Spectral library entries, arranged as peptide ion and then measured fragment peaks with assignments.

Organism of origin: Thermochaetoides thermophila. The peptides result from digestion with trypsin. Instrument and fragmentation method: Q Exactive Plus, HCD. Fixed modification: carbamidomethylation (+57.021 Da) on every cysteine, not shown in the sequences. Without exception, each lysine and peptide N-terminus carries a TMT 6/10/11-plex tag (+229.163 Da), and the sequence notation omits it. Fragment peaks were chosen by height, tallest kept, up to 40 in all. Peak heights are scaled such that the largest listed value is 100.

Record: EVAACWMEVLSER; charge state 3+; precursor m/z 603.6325
104.053/12 = imm(M)
133.043/17 = imm(C(cam))
159.091/85 = imm(W)
173.463/5
175.118/15 = y1
187.086/6
230.170/3 = intact tag
261.090/9 = internal ME
290.131/3
300.681/4
304.161/5 = y2
319.121/4 = internal CW-CO
347.116/4 = internal CW
359.212/6 = b1
374.166/6 = y3-NH3
376.275/5
391.192/23 = y3
428.230/4
458.280/12 = b2
489.359/5
504.276/37 = y4
529.317/39 = b3
572.360/4 = a4
589.844/3
600.354/62 = b4
617.380/3
637.430/5
669.376/29
714.377/9 = y6-H2O
732.388/100 = y6
760.385/99 = b5
817.404/4
855.455/5
863.428/54 = y7
918.469/10 = a6
946.464/25 = b6
948.453/8
1049.506/20 = y8
1077.503/4 = b7
1206.543/5 = b8
Conf.: 0.99

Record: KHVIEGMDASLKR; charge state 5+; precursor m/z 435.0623
110.071/22 = imm(H)
136.075/38
159.091/33
175.119/15 = y1
230.170/100 = intact tag
235.144/23
247.196/11
248.180/10
251.181/25
272.191/31
294.217/12 = b1 2+
344.212/29
347.689/19
348.749/33
358.228/13
362.746/76 = b2 2+
375.254/12
376.275/44
385.754/11
398.283/24
402.268/24 = y5 2+
412.280/39 = b3 2+
415.249/25
415.758/11
459.781/19 = y6 2+
486.286/31
505.318/45
529.291/26
553.812/22 = y8 2+
557.324/16
573.836/10
574.333/11
578.341/11
609.327/12 = y9-H2O 2+
614.345/40
618.333/21 = y9 2+
630.340/11
641.309/10
658.335/27
691.398/10
Conf.: 0.99

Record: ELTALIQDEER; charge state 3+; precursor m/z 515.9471
173.467/6
175.119/9 = y1
230.170/5 = intact tag
304.161/11 = y2
313.688/3
329.642/5 = y5-H2O 2+
359.212/5 = b1
376.275/12
415.193/3 = y3-H2O
433.203/14 = y3
447.312/10
472.296/7 = b2
491.300/3
546.381/8
548.230/23 = y4
548.323/15
555.333/11 = b3-H2O
557.348/4
561.359/7
573.343/21 = b3
574.801/4
600.354/3
616.385/7 = a4
626.370/12 = b4-H2O
643.377/4
644.380/100 = b4
652.295/5
658.278/11 = y5-H2O
659.262/18 = y5-NH3
661.407/8
676.288/56 = y5
729.470/7 = a5
754.336/3
756.462/3
757.464/66 = b5
773.439/5
789.372/28 = y6
870.549/4 = b6
885.522/6
902.478/14
Conf.: 0.99

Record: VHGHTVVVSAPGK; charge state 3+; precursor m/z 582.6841
173.465/18
175.118/11
230.169/16 = intact tag
248.180/13
255.144/6
265.678/14 = y3 2+
316.694/17
330.691/14 = b4 2+
358.213/8
359.201/17
372.210/46 = b5-H2O 2+
376.274/15 = y1
381.215/36 = b5 2+
394.737/7
407.746/17
408.736/12
416.752/19
421.744/38 = b6-H2O 2+
430.749/41 = b6 2+
433.295/14 = y2
466.287/14
471.278/7 = b7-H2O 2+
480.284/35 = b7 2+
523.316/9 = b3
529.818/7 = b8 2+
530.349/100 = y3
539.300/17
543.322/9
564.330/15 = b9-H2O 2+
601.387/19 = y4
620.253/6
621.259/7
658.357/6
660.380/7 = b4
688.417/38 = y5
735.435/7
787.484/23 = y6
886.551/15 = y7
1006.440/8
1009.482/6
Conf.: 0.99